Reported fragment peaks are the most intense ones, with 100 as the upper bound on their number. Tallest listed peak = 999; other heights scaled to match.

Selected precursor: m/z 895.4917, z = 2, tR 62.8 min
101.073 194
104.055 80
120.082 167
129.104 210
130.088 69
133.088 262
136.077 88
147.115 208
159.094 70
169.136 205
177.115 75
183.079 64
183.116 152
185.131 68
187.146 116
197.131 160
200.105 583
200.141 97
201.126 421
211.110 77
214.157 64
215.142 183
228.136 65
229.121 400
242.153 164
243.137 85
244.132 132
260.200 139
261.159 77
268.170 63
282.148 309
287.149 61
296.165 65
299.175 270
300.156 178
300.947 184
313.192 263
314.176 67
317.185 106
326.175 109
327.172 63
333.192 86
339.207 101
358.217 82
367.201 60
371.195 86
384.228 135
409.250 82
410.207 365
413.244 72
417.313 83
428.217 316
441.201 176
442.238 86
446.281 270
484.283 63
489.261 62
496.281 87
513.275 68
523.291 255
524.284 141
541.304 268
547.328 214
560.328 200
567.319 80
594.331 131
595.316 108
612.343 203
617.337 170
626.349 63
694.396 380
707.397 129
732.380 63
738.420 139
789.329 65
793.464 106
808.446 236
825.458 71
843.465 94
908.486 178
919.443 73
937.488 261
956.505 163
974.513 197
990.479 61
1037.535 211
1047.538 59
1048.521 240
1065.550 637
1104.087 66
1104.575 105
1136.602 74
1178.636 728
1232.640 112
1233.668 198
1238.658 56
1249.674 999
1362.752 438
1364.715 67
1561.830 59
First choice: EVAQLAIQETFNWIK
How sure: almost certain
Other candidates: none close
Modified residues: none
Precursor neutral mass: 1788.969 Da
Order not fixed by the main ion series: E1-V2
Annotation: 101.07 imm. Q, 120.08 imm. F, 129.10 y1-18, 130.09 y1-17, 147.12 y1, 159.09 imm. W, 185.13 internal-LA, 200.11 internal-AQ, 201.13 a2, 211.11 b2-18, 214.16 internal-QL-28, 229.12 b2, 242.15 internal-QL, 260.20 y2, 282.15 b3-18, 299.18 internal-VAQ, 300.16 b3, 313.19 internal-AQL, 371.20 internal-IQE, 384.23 internal-AQLA, 410.21 b4-18, 428.22 b4, 442.24 internal-AIQE, 446.28 y3, 523.29 b5-18, 524.28 b5-17, 541.30 b5, 560.33 y4, 594.33 b6-18, 595.32 b6-17, 612.34 b6, 707.40 y5, 808.45 y6, 937.49 y7, 1047.54 y8-18, 1048.52 y8-17, 1065.55 y8, 1178.64 y9, 1232.64 y10-17, 1249.67 y10, 1362.75 y11

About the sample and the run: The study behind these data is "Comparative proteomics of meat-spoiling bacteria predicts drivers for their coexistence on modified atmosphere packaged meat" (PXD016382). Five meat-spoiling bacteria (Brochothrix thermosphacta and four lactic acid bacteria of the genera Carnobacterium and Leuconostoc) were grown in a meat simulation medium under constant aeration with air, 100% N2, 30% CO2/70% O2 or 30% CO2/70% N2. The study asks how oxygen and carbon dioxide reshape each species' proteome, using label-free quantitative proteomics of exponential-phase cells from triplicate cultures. Experimental condition: material: bacterial cells; medium: meat simulation medium; time: exponential growth phase. Digestion: trypsin. Recorded with HCD fragmentation (instrument: Q Exactive HF-X).